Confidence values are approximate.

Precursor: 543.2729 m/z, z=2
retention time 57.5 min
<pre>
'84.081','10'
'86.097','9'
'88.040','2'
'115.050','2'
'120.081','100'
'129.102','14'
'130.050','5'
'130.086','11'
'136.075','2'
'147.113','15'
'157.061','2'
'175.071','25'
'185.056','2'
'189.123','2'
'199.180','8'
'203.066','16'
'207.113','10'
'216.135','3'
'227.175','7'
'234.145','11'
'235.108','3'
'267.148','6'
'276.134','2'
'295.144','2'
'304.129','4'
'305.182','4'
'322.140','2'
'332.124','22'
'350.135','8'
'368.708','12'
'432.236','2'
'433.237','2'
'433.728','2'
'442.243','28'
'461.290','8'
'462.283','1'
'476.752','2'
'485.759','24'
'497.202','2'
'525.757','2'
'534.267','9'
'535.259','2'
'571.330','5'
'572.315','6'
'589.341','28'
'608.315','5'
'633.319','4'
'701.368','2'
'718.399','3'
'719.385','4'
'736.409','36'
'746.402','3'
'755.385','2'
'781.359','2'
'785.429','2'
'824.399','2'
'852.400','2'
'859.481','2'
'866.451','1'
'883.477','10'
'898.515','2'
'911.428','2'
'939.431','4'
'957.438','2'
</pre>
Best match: DSFFQRASK
How sure: high, 99%
Modifications: none
Molecular formula: C48H72N14O15
Theoretical neutral mass: 1084.5302 Da
Protein match: 2-oxoglutarate dehydrogenase-like, mitochondrial (Ogdhl, E9Q7L0)
Residues: 71-79
Organism: Mus musculus
Precursor neutral mass: 1084.531 Da
Specificity: one end was not made by the enzyme
Order not fixed by the main ion series: Q5-R6
Peaks accounted for: imm. K-NH3 (84.081); a1 (88.040); imm. F (120.081); y1-H2O (129.102); y1-NH3 (130.086); y1 (147.113); a2 (175.071); b2-H2O (185.056); b2 (203.066); internal-SF-CO (207.113); y2-H2O (216.135); y2 (234.145); internal-SF (235.108); internal-FF-CO (267.148); internal-FQ (276.134); internal-FF (295.144); y3 (305.182); a3 (322.140); b3-H2O (332.124); b3 (350.135); y6^2+ (368.708); internal-FQR (432.236); y7-H2O^2+ (433.237); y7-NH3^2+ (433.728); y7^2+ (442.243); y8-H2O^2+ (476.752); y8^2+ (485.759); b4 (497.202); p-H2O^2+ (534.267); y5-H2O (571.330); y5-NH3 (572.315); y5 (589.341); y6-H2O (718.399); y6-NH3 (719.385); y6 (736.409); b6 (781.359); a7 (824.399); b7 (852.400); y7-NH3 (866.451); y7 (883.477); b8 (939.431)

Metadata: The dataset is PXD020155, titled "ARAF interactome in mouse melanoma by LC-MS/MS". This one is from Mus musculus. Conditions of this sample: strain: NRAS-mutated mouse melanoma cells; material: cultured melanoma cells; medium: HAM F-12 with 10% fetal bovine serum; extract: anti-ARAF immunoprecipitation, on-bead tryptic digest. Protease: trypsin. Spectra were recorded on Q Exactive HF-X using HCD fragmentation.